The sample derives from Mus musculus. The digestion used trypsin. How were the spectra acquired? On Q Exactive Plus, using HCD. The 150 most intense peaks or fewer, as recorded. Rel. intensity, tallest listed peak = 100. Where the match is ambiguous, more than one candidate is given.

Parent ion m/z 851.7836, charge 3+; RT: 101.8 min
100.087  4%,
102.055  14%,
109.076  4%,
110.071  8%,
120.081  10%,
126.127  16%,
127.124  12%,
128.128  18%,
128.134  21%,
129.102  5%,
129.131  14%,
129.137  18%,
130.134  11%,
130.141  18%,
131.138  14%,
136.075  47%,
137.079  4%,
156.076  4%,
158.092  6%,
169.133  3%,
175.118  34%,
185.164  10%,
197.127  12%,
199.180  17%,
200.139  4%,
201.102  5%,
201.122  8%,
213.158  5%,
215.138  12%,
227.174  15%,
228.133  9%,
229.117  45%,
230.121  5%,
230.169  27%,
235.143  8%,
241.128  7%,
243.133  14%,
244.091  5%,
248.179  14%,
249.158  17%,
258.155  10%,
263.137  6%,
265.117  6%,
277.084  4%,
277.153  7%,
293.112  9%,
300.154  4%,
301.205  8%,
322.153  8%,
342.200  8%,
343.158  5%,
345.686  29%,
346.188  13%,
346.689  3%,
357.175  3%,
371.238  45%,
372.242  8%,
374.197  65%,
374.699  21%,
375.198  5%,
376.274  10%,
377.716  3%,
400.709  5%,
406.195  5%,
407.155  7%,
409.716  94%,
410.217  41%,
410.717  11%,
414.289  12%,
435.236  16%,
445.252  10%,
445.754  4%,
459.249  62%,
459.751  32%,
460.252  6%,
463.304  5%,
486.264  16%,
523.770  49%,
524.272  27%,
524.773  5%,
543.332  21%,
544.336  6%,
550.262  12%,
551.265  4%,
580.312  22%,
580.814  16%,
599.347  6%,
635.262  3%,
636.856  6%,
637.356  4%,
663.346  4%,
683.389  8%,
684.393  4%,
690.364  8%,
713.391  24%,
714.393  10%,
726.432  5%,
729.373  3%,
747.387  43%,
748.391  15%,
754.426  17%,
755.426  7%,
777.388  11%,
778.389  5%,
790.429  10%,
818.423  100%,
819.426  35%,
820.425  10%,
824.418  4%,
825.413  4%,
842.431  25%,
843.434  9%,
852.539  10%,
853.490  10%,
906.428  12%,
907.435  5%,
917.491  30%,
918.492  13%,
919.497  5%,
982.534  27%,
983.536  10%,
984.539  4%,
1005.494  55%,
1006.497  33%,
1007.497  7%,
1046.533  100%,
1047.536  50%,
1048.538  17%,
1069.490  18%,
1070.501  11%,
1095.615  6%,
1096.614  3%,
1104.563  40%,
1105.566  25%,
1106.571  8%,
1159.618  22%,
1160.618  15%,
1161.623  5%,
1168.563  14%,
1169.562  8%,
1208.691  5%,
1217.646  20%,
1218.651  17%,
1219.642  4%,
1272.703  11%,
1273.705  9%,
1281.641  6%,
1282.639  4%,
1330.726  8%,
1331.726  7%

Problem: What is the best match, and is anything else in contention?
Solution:
  [TMT6plex]-ALEM[Oxidation]GAVEILIVYENLDIM[Oxidation]R - 99%

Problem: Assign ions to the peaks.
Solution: {"175.118": "y1", "322.153": "y2", "435.236": "y3", "550.262": "y4", "663.346": "y5", "777.388": "y6", "906.428": "y7", "1069.490": "y8", "1168.563": "y9", "1281.641": "y10", "301.205": "b1", "414.289": "b2", "543.332": "b3", "690.364": "b4", "747.387": "b5", "818.423": "b6", "917.491": "b7", "1046.533": "b8", "1159.618": "b9", "1272.703": "b10", "158.092": "y1-NH3", "258.155": "y2-CH4SO", "371.238": "y3-CH4SO", "486.264": "y4-CH4SO", "599.347": "y5-CH4SO", "713.391": "y6-CH4SO", "842.431": "y7-CH4SO", "1005.494": "y8-CH4SO", "1104.563": "y9-CH4SO", "1217.646": "y10-CH4SO", "1330.726": "y11-CH4SO", "683.389": "b5-CH4SO", "729.373": "b5-H2O", "754.426": "b6-CH4SO", "853.490": "b7-CH4SO", "982.534": "b8-CH4SO", "1095.615": "b9-CH4SO", "790.429": "a6", "228.133": "internal-GAV", "300.154": "internal-AVE", "342.200": "internal-VEI", "343.158": "internal-NLD", "357.175": "internal-ENL", "407.155": "internal-YEN", "102.055": "immonium E", "136.075": "immonium Y", "230.169": "cleaved tag", "126.127": "reporter ion", "127.124": "reporter ion", "128.128": "reporter ion", "128.134": "reporter ion", "129.131": "reporter ion", "129.137": "reporter ion", "130.134": "reporter ion", "130.141": "reporter ion", "131.138": "reporter ion", "137.079": "immonium Y isotope", "372.242": "y3-CH4SO isotope", "544.336": "b3 isotope", "551.265": "y4 isotope", "684.393": "b5-CH4SO isotope", "714.393": "y6-CH4SO isotope", "748.391": "b5 isotope", "755.426": "b6-CH4SO isotope", "778.389": "y6 isotope", "819.426": "b6 isotope", "820.425": "b6 2nd isotope", "843.434": "y7-CH4SO isotope", "907.435": "y7 isotope", "918.492": "b7 isotope", "919.497": "b7 2nd isotope", "983.536": "b8-CH4SO isotope", "984.539": "b8-CH4SO 2nd isotope", "1006.497": "y8-CH4SO isotope", "1007.497": "y8-CH4SO 2nd isotope", "1047.536": "b8 isotope", "1048.538": "b8 2nd isotope", "1070.501": "y8 isotope", "1096.614": "b9-CH4SO isotope", "1105.566": "y9-CH4SO isotope", "1106.571": "y9-CH4SO 2nd isotope", "1160.618": "b9 isotope", "1161.623": "b9 2nd isotope", "1169.562": "y9 isotope", "1218.651": "y10-CH4SO isotope", "1273.705": "b10 isotope", "1282.639": "y10 isotope", "1331.726": "y11-CH4SO isotope"}

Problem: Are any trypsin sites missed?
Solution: No missed cleavages.

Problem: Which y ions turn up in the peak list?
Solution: y1, y2, y3, y4, y5, y6, y7, y8, y9 and y10.

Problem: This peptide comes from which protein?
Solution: Eukaryotic peptide chain release factor subunit 1 (Etf1, Q8BWY3), residues 311 to 330.

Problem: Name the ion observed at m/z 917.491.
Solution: It is b7 at m/z 917.491: the first 7 residues (ALEMGAV), charge 1+.